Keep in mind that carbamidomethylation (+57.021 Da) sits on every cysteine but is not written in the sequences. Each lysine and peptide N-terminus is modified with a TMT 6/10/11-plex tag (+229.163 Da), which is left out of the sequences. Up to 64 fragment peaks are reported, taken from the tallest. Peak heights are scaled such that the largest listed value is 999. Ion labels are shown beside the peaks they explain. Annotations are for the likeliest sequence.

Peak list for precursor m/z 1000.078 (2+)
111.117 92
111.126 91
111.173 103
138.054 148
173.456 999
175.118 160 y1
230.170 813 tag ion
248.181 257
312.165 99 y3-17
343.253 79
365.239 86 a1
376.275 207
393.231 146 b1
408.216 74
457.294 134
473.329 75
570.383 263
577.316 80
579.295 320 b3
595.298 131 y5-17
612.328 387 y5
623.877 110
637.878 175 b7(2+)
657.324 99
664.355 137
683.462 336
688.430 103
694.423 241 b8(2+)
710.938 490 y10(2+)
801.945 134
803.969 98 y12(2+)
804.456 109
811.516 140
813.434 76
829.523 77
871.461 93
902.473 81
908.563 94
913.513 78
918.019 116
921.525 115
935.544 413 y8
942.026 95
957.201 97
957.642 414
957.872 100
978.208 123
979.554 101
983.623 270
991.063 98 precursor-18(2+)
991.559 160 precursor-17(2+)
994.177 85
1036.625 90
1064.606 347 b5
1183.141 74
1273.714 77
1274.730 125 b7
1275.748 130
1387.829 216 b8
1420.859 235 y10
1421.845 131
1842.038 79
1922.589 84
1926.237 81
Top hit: YADKQPIIPWGPR (95%)
Molecular formula: C89[13C]8H149N21[15N]2O22
Theoretical neutral mass: 1998.1457 Da
Explained intensity: 42%
Bonds covered: 6 of 12
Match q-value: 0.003
Precursor neutral mass: 1998.141 Da
Order not shown by the fragments: A2-D3, K4-Q5, P6-I7, P9-P12

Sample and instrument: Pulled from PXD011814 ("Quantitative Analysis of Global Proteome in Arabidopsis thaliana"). The sample is from Arabidopsis thaliana. The protease used was trypsin. The measurements used Q Exactive as the mass spectrometer and HCD for fragmentation.